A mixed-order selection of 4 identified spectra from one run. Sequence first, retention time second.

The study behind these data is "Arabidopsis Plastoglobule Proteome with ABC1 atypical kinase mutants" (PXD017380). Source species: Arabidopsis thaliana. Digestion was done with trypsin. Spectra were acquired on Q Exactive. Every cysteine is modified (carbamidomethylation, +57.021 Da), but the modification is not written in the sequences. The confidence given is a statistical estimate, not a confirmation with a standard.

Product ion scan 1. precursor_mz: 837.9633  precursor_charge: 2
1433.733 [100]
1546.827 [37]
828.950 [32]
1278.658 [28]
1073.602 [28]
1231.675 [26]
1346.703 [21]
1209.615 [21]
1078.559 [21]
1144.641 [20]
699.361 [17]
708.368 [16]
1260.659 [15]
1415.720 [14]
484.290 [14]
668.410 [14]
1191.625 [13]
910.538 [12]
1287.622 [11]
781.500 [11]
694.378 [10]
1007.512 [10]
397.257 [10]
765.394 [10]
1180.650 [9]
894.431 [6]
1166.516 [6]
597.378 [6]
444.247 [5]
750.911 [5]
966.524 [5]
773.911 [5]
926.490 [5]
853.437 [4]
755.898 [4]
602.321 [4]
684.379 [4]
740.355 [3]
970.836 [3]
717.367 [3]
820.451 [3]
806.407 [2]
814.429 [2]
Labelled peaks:
397.26	y3
484.29	y4
597.38	y5
668.41	y6
781.50	y7
910.54	y8
1073.60	y9
1144.64	y10
1231.68	y11
1346.70	y12
1433.73	y13
717.37	y13 2+
1546.83	y14
773.91	y14 2+
444.25	b4
602.32	b6
894.43	b8
1007.51	b9
1078.56	b10
1191.63	b11
1278.66	b12
1415.72	b13
708.37	b13 2+
765.39	y14-NH3 2+
1260.66	b12-H2O
699.36	b13-H2O 2+
755.90	b14-H2O 2+
828.95	prec-H2O 2+
Putative peptide: KLSDSAYEIALSHIK
How sure: 99%
Recorded at 34.0 min

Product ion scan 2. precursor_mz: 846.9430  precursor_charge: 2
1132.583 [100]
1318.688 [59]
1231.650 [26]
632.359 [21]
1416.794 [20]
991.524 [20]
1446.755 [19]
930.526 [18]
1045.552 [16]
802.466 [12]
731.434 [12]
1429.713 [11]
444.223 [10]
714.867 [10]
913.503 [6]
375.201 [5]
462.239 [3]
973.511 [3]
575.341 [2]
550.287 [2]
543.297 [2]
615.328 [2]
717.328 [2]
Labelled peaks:
575.34	y5
632.36	y6
731.43	y7
802.47	y8
930.53	y9
1045.55	y10
1132.58	y11
1231.65	y12
1318.69	y13
1446.76	y14
375.20	b3
462.24	b4
615.33	y6-NH3
913.50	y9-NH3
1429.71	y14-NH3
714.87	y14-H2O 2+
444.22	b4-H2O
543.30	b5-H2O
Putative peptide: FVQSVSDQAVGMGVIR
How sure: 99%
Recorded at 35.3 min

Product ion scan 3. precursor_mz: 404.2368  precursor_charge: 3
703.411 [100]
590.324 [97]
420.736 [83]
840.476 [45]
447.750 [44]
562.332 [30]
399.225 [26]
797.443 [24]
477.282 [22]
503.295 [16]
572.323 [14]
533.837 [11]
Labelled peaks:
503.30	y4
590.32	y5
703.41	y6
840.48	y7
420.74	y7 2+
477.28	y8 2+
562.33	y10 2+
572.32	y5-H2O
Putative peptide: SGLLHISNITR
How sure: 99%
Recorded at 30.5 min

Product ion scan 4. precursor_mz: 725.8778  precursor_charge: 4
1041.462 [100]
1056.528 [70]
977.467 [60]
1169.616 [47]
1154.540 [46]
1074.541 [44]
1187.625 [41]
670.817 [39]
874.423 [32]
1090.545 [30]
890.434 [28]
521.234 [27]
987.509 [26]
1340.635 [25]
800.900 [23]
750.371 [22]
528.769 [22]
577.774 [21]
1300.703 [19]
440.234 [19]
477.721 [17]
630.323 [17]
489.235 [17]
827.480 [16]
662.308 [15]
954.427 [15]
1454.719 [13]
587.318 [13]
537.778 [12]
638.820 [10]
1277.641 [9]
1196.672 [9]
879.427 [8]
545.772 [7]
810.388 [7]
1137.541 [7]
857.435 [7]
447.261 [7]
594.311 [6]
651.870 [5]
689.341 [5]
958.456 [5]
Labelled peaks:
440.23	y4
750.37	y6
954.43	y8
477.72	y8 2+
1041.46	y9
521.23	y9 2+
1154.54	y10
577.77	y10 2+
1340.64	y11
670.82	y11 2+
800.90	y13 2+
857.44	y14 2+
689.34	b6
874.42	b8
987.51	b9
1074.54	b10
537.78	b10 2+
1187.63	b11
594.31	b11 2+
1300.70	b12
890.43	y8-CH4SO
977.47	y9-CH4SO
489.24	y9-CH4SO 2+
1090.55	y10-CH4SO
638.82	y11-CH4SO 2+
662.31	y11-NH3 2+
1056.53	b10-H2O
528.77	b10-H2O 2+
1169.62	b11-H2O
Putative peptide: VFSAHFGQLSIIFLWLSGM[Oxidation]YFHGAR
How sure: 99%
Recorded at 49.7 min